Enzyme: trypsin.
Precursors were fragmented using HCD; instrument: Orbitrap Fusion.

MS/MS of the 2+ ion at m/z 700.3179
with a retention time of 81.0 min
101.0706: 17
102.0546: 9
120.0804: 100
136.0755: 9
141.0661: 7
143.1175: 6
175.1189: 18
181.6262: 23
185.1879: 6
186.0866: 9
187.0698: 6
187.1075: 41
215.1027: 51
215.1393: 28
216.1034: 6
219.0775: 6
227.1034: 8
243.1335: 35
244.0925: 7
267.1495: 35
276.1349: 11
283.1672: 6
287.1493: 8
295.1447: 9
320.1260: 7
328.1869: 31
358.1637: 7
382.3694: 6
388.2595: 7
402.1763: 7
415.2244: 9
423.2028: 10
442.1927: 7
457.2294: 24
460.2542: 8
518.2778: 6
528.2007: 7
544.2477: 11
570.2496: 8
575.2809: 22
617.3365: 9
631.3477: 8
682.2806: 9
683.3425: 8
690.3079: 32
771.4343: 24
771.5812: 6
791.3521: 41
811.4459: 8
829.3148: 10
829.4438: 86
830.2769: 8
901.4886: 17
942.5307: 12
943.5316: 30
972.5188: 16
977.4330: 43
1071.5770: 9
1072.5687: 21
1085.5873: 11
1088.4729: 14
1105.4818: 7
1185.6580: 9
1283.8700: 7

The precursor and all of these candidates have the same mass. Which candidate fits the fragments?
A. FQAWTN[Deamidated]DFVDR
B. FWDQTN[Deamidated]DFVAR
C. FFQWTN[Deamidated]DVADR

C fits best. b and y ions matched to peaks: 2 for A, 1 for B and 9 for C.

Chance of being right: 0.99
Peak identities: imm Q at 101.07; imm F at 120.08; y1 at 175.12; a2 at 267.15; b2 at 295.14; b3 at 423.20; y4 at 460.25; y9-H2O++ at 544.25; y5 at 575.28; y6 at 690.31; y7 at 791.35; y8 at 977.43; y9-NH3 at 1088.47; y9 at 1105.48